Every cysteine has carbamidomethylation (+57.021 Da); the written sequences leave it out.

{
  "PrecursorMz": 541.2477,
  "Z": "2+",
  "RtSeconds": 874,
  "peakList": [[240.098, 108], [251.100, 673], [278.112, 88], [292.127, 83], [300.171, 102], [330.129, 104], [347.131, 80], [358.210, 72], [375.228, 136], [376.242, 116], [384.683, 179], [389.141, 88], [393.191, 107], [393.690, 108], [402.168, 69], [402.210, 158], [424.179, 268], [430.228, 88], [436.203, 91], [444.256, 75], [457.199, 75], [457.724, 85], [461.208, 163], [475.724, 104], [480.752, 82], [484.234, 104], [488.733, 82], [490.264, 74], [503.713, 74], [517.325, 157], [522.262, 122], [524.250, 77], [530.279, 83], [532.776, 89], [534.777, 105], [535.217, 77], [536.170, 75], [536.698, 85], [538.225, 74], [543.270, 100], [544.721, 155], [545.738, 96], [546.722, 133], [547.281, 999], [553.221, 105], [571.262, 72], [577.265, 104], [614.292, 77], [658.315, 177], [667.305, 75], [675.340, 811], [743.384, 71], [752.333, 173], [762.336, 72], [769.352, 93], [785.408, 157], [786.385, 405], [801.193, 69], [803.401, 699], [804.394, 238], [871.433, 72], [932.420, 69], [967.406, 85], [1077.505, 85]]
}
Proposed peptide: DYQQGDTVR (99%)
Elemental formula: C44H68N14O18
Theoretical neutral mass: 1080.4836 Da
Explained intensity: 48%
Backbone bonds with an ion: 5 of 8
Measured neutral mass: 1080.481 Da
Peptide ends: one end was not made by the enzyme
Residues whose order the peaks leave open: D1-Y2, T7-R9
Peak assignments: 547.28: y5; 675.34: y6; 803.40: y7; 251.10: a2; 786.39: y7-NH3; 658.32: y6-NH3; 402.21: y7^2; 375.23: y3; 393.69: y7-NH3^2; 393.19: y7-H2O^2; 389.14: b3-H2O; 292.13: internal YQ; 535.22: b4; 490.26: y4; 358.21: y3-NH3

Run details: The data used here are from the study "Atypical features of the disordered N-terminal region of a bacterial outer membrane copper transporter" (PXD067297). The sample was taken from Caulobacter vibrioides NA1000. The sample: strain: NA1000; medium: PYE. Digestion: trypsin. MS instrument: timsTOF Pro.